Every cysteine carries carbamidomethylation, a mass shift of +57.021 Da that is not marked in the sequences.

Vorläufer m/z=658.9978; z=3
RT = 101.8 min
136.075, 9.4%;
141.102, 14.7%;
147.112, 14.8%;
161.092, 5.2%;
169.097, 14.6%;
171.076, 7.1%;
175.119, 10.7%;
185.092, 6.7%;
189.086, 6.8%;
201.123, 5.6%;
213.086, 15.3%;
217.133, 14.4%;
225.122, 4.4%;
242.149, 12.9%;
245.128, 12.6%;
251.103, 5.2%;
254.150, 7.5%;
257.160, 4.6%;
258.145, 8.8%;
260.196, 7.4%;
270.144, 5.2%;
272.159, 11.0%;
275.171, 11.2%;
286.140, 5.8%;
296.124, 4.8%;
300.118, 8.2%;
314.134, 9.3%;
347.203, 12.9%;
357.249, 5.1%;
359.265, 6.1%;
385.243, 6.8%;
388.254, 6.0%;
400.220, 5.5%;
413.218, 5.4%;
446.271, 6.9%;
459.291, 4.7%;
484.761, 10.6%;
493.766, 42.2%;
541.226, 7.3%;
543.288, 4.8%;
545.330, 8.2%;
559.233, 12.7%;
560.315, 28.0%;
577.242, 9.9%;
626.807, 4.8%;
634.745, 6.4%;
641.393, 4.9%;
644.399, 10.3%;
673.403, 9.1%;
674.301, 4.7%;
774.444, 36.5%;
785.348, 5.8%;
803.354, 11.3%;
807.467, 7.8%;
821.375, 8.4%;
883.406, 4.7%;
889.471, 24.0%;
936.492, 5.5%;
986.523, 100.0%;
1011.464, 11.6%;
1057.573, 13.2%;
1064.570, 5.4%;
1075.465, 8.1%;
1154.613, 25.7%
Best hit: TSETSAPFPAPDTINVATR
Certainty: 99%
Other possibilities: -
Mods: none
Calculated monoisotopic mass: 1973.9694 Da
Precursor mass error: +1.1 ppm
Share of listed intensity explained: 67%
Bonds covered: 12 of 18
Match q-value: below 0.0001
Precursor neutral mass: 1973.972 Da
Order taken from the database: T1-S2, E3-A6, P9-A10, A17-T18
Peak assignments:
136.075, 9.4% (n/a);
141.102, 14.7% (internal AP-CO);
147.112, 14.8% (n/a);
161.092, 5.2% (a2);
169.097, 14.6% (internal AP);
171.076, 7.1% (b2-H2O);
175.119, 10.7% (y1);
185.092, 6.7% (internal PD-CO);
189.086, 6.8% (b2);
201.123, 5.6% (n/a);
213.086, 15.3% (internal PD);
217.133, 14.4% (internal PF-CO);
225.122, 4.4% (n/a);
242.149, 12.9% (n/a);
245.128, 12.6% (internal PF);
251.103, 5.2% (n/a);
254.150, 7.5% (internal VAT-H2O);
257.160, 4.6% (n/a);
258.145, 8.8% (n/a);
260.196, 7.4% (n/a);
270.144, 5.2% (n/a);
272.159, 11.0% (internal VAT);
275.171, 11.2% (n/a);
286.140, 5.8% (n/a);
296.124, 4.8% (internal PDT-H2O);
300.118, 8.2% (b3-H2O);
314.134, 9.3% (internal PDT);
347.203, 12.9% (y3);
357.249, 5.1% (n/a);
359.265, 6.1% (n/a);
385.243, 6.8% (n/a);
388.254, 6.0% (n/a);
400.220, 5.5% (n/a);
413.218, 5.4% (internal APFP);
446.271, 6.9% (y4);
459.291, 4.7% (n/a);
484.761, 10.6% (y9-H2O++);
493.766, 42.2% (y9++);
541.226, 7.3% (n/a);
543.288, 4.8% (y5-NH3);
545.330, 8.2% (n/a);
559.233, 12.7% (b6-H2O);
560.315, 28.0% (y5);
577.242, 9.9% (b6);
626.807, 4.8% (n/a);
634.745, 6.4% (n/a);
641.393, 4.9% (n/a);
644.399, 10.3% (n/a);
673.403, 9.1% (y6);
674.301, 4.7% (b7);
774.444, 36.5% (y7);
785.348, 5.8% (n/a);
803.354, 11.3% (b8-H2O);
807.467, 7.8% (n/a);
821.375, 8.4% (n/a);
883.406, 4.7% (n/a);
889.471, 24.0% (y8);
936.492, 5.5% (n/a);
986.523, 100.0% (y9);
1011.464, 11.6% (n/a);
1057.573, 13.2% (n/a);
1064.570, 5.4% (n/a);
1075.465, 8.1% (n/a);
1154.613, 25.7% (y11)

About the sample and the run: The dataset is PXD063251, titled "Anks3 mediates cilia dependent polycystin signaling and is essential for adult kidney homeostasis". Sample species: Mus musculus. Cleaved with trypsin. Measurements were performed with Q Exactive Plus as the instrument.